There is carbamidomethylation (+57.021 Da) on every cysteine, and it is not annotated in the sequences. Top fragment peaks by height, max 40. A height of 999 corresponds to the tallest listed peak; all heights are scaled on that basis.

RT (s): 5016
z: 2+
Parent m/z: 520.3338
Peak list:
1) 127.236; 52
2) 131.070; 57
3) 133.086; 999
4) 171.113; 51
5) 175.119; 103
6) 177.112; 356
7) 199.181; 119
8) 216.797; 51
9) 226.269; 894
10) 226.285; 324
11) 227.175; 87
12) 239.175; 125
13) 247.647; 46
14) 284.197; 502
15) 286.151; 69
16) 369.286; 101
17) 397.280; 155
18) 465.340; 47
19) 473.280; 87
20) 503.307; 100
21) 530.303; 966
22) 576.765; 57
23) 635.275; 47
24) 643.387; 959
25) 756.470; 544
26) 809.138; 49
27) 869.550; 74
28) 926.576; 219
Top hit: LGLLLGGLQR
Confidence in the match: 99%
Lower-ranked matches: nothing close
PTMs: none; Monoisotopic mass: 1038.6550 Da; Precursor mass error: -1.8 ppm; Intensity explained: 56%; Bonds covered: 7 of 9; Protein: Uncharacterized protein (CHLRE_03g197350v5, A0A2K3DYR4); Protein positions: 740-749; Protein's organism: Chlamydomonas reinhardtii; Precursor neutral mass: 1038.653 Da
Assigned peaks:
m/z 171.113: b2
m/z 175.119: y1
m/z 199.181: int. LL-CO
m/z 227.175: int. LL
m/z 284.197: b3
m/z 286.151: y2-NH3
m/z 369.286: a4
m/z 397.280: b4
m/z 473.280: y4
m/z 530.303: y5
m/z 643.387: y6
m/z 756.470: y7
m/z 869.550: y8
m/z 926.576: y9

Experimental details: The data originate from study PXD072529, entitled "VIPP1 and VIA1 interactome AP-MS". Species in the dataset: Synechocystis sp. PCC 6803 and Chlamydomonas reinhardtii. Experimental condition: extract: co-immunoprecipitation eluate, in-gel trypsin digest. The enzyme used for digestion was trypsin. Fragmentation mode: HCD.